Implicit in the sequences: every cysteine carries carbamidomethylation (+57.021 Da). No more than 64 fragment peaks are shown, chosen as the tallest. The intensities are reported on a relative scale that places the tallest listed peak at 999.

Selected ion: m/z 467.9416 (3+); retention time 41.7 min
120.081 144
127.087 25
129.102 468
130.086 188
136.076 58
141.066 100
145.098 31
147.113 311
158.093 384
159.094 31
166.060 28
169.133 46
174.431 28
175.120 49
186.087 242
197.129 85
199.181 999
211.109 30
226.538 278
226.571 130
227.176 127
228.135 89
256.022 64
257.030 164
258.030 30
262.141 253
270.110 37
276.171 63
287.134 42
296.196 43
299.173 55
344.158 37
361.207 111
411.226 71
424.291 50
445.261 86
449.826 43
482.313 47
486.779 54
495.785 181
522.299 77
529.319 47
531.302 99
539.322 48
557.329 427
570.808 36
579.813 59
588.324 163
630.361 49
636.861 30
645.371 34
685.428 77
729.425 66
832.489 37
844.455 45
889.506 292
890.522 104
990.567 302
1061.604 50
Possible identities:
#1 LINATGFKPVVDK: confident
Mods: none | Chemical formula: C65H108N16O18 | Explained intensity: 78% | Cleavages seen: 10 of 12 | Order not fixed by the main ion series: P9-V10
Peak assignments: 199.181 (a2), 129.102 (y1-H2O), 557.329 (y5), 158.093 (internal NA-CO), 147.113 (y1), 990.567 (y9), 889.506 (y8), 262.141 (y2), 186.087 (internal NA), 130.086 (y1-NH3), 495.785 (y9^2), 588.324 (y11^2), 120.081 (imm F), 227.176 (b2), 361.207 (y3), 531.302 (y10^2), 228.135 (internal IN), 445.261 (y8^2), 197.129 (internal PV), 685.428 (y6), 522.299 (y10-H2O^2), 411.226 (internal PVVD), 276.171 (internal FK), 579.813 (y11-NH3^2), 299.173 (internal INA), 486.779 (y9-H2O^2), 1061.604 (y10), 424.291 (internal KPVV), 539.322 (y5-H2O), 169.133 (internal PV-CO), 296.196 (internal PVV), 287.134 (internal NAT), 344.158 (internal NATG), 832.489 (y7)

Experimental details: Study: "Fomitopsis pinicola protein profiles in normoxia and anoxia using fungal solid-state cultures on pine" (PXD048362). Sampled organism(s): Fomitopsis pinicola. Protease: trypsin. Instrument of acquisition: Orbitrap Exploris 480.